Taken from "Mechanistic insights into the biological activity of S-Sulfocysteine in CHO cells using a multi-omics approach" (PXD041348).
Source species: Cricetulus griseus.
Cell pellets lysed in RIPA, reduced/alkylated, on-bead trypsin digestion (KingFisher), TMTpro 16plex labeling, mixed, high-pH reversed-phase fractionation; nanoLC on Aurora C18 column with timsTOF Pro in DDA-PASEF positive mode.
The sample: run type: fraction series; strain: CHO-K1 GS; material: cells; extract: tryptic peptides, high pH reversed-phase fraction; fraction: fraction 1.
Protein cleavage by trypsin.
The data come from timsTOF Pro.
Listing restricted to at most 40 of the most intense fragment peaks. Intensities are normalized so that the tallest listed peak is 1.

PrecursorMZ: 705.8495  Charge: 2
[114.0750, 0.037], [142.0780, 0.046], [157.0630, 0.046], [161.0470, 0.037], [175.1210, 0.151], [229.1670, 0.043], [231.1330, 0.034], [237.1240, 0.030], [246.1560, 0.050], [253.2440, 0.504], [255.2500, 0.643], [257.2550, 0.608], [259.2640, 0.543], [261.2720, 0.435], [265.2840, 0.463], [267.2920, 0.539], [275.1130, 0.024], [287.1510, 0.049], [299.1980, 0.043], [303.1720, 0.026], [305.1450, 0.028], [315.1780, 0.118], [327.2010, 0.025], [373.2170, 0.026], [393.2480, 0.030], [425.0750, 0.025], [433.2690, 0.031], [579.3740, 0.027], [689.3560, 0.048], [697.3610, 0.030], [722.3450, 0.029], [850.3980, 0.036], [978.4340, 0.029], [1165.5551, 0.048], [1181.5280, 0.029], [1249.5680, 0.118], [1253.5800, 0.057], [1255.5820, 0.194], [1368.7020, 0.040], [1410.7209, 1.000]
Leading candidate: (tmtpro)-QC(cam)EQLSDAR
Est. probability: 70%
Not ruled out: something unlisted 30%
Annotated peaks: 175.1210 is y1 | 246.1560 is y2 | 433.2690 is b1 | 689.3560 is y6 | 722.3450 is b3 | 850.3980 is b4 | 978.4340 is y8 | 1165.5551 is b7